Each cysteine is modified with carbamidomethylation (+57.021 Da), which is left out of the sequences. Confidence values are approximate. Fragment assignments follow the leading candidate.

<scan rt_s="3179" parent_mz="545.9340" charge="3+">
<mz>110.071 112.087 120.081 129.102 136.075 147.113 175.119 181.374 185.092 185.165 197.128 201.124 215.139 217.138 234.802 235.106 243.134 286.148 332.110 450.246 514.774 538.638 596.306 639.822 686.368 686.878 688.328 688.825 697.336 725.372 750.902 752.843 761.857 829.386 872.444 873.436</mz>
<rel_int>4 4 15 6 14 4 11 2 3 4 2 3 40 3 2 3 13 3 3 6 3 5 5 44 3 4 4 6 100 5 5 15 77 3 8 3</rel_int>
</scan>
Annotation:
112.087  immonium R-NH3
120.081  immonium F
136.075  immonium Y
175.119  y1
215.139  a2
243.134  b2
286.148  y2-NH3
332.110  int EDS
450.246  y3
514.774  y7++
596.306  y8++
639.822  y9++
688.328  y10-H2O++
688.825  y10-NH3++
697.336  y10++
725.372  y5
761.857  y11++
872.444  y6
Match: LEDSYRFQFFQR
Probability: 99%
Also possible: nothing close
PTMs: none; Calculated monoisotopic mass: 1634.7841 Da; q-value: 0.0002; Order not shown by the fragments: Q8-F9, F10-Q11

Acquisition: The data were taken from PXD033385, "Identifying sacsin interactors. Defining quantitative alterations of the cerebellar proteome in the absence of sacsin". Organisms in this study: Homo sapiens and Mus musculus. Experimental condition: strain: C57BL/6; material: cerebellum; genotype: wild type; extract: whole tissue lysate (8 M urea); method: Orbitrap Exploris 480. Protease: trypsin. These are HCD spectra.